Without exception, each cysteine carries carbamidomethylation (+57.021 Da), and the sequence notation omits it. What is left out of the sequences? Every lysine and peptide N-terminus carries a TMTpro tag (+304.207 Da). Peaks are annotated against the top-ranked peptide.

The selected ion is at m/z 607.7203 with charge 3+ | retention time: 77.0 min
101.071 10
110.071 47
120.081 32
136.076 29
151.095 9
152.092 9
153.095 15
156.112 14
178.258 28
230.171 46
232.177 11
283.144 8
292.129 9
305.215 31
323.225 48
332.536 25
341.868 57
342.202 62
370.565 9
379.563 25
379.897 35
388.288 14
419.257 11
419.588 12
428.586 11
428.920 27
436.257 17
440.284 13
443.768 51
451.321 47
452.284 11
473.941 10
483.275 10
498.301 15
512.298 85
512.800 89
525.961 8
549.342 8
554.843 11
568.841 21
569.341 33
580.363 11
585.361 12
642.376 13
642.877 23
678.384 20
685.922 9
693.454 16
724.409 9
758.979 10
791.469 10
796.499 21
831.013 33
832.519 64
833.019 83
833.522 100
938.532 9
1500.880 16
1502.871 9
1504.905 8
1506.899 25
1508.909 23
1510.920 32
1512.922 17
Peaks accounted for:
120.081: imm F
305.215: cleaved tag
436.257: b1
451.321: y1
549.342: b2
678.384: b3
685.922: b6++
693.454: y6++
791.469: b4
938.532: b5
Leading candidate: MLELFKK
ID confidence: very likely
Modified residues: only the fixed ones | Formula: C67[13C]21H148N12[15N]6O19S | Explained intensity: 12% | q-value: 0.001 | Species: Mus musculus

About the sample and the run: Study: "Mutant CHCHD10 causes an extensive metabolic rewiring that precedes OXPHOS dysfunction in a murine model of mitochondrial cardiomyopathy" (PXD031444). In terms of species, the sample is from Mus musculus. The sample: material: heart. Digested with trypsin. The fragmentation method was HCD, and the measurements were made on Orbitrap Fusion Lumos.